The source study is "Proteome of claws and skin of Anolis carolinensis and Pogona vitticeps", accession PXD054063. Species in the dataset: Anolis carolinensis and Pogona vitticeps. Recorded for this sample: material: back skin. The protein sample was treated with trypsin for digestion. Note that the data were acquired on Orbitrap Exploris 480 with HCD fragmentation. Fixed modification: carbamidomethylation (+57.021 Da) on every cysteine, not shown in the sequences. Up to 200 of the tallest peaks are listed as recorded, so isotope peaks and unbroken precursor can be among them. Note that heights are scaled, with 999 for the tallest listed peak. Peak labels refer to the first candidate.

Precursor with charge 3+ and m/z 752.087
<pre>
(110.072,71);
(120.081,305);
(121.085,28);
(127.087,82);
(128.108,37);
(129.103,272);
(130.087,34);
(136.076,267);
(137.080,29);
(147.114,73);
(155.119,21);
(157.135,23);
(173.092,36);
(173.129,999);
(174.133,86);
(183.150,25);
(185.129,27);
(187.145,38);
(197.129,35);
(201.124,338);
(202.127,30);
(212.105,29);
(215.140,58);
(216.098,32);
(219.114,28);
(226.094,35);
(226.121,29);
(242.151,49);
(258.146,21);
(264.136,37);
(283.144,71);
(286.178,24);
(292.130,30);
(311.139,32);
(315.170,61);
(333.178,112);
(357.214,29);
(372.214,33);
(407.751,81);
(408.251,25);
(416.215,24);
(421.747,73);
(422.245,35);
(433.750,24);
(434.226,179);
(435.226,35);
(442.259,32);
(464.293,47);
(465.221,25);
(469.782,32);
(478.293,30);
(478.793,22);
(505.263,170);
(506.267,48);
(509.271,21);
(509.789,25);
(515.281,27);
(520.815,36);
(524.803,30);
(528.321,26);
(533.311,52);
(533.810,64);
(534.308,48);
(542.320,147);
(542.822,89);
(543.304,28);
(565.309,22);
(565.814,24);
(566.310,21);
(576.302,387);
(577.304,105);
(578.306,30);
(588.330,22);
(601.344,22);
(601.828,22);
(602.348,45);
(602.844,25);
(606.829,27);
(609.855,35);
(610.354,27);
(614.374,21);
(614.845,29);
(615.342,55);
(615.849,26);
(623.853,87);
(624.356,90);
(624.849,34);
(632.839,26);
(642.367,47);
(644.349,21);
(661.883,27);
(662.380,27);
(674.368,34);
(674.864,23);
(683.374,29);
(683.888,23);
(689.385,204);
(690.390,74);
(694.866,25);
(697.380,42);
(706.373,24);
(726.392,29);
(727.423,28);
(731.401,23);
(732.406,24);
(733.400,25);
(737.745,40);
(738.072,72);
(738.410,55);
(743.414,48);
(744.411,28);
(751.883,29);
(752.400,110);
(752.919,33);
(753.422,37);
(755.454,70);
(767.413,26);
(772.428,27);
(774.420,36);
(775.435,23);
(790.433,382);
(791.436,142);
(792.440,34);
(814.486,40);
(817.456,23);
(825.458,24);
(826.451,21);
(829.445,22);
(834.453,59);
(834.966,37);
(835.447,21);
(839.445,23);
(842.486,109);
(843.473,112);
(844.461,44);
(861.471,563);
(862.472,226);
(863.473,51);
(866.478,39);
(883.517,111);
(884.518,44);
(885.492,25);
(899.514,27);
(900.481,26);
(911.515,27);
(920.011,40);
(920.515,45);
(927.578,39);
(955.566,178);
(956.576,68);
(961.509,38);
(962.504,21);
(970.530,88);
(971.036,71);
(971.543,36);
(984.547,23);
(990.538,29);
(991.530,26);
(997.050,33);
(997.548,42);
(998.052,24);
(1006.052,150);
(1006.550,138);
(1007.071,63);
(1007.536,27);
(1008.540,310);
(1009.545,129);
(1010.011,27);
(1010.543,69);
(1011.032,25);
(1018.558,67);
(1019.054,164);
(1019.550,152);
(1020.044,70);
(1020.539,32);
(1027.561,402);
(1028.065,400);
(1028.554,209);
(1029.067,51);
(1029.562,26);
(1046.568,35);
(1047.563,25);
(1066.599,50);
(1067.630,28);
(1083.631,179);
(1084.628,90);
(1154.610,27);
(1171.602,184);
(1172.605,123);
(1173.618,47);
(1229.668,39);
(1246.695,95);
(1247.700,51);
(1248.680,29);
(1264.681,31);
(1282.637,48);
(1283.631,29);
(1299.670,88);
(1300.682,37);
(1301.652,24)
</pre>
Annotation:
120.081,imm F
121.085,imm F+i
129.103,y1-H2O
130.087,y1-NH3
136.076,imm Y
137.080,imm Y+i
147.114,y1
157.135,internal IA-CO
173.092,internal AT
173.129,a2
174.133,a2+i
185.129,internal IA
187.145,internal TI-CO
197.129,internal TI-H2O
201.124,b2
202.127,b2+i
215.140,internal TI
216.098,internal NT
219.114,internal FA
242.151,internal IQ
264.136,internal QY-CO
283.144,internal YF-CO
286.178,internal ATI
292.130,internal QY
311.139,internal YF
315.170,b3
333.178,y3
357.214,internal ATIA
372.214,b6^2
416.215,b4
421.747,b7^2
422.245,b7^2+i
434.226,y4
435.226,y4+i
469.782,b8-NH3^2
478.293,b8^2
478.793,b8^2+i
505.263,y5
506.267,y5+i
533.311,b9-H2O^2
533.810,b9-NH3^2
534.308,b9-NH3^2+i
542.320,b9^2
542.822,b9^2+i
543.304,internal NTK[Carbamyl]R
576.302,y6
577.304,y6+i
578.306,y6+2i
614.845,b10-H2O^2
615.342,b10-NH3^2
615.849,b10-NH3^2+i
623.853,b10^2
624.356,b10^2+i
689.385,y7
690.390,y7+i
697.380,b11^2
726.392,b6-NH3
743.414,b6
744.411,b6+i
772.428,y8-H2O
774.420,b13-H2O^2
790.433,y8
791.436,y8+i
792.440,y8+2i
825.458,b7-NH3
834.453,y15^2
842.486,b7
861.471,y9
862.472,y9+i
863.473,y9+2i
866.478,b15-H2O^2
920.011,y16^2
920.515,y16^2+i
927.578,a8
955.566,b8
956.576,b8+i
970.530,y17^2
971.036,y17^2+i
971.543,y17^2+2i
990.538,y10-H2O
997.050,b18^2
997.548,b18^2+i
998.052,b18^2+2i
1008.540,y10
1009.545,y10+i
1010.543,y10+2i
1018.558,y18-H2O^2
1019.054,y18-NH3^2
1019.550,y18-NH3^2+i
1020.044,y18-NH3^2+2i
1020.539,y18-NH3^2+3i
1027.561,y18^2
1028.065,y18^2+i
1066.599,b9-NH3
1083.631,b9
1084.628,b9+i
1171.602,y11
1172.605,y11+i
1173.618,y11+2i
1229.668,b10-NH3
1246.695,b10
1247.700,b10+i
1282.637,y12-NH3
1283.631,y12-NH3+i
1299.670,y12
1300.682,y12+i
Suggested sequence: TVNTK[Carbamyl]RVIQYFATIAATADK
Reliability: fairly confident
Chemical formula: C100H164N28O31
Calculated monoisotopic mass: 2253.2117 Da
Bonds covered: 18 of 19
Source protein: Myosin-1B (LOC110075079, A0A6J0T6D9)
Location: 186-205
Species: Pogona vitticeps
Precursor neutral mass: 2253.239 Da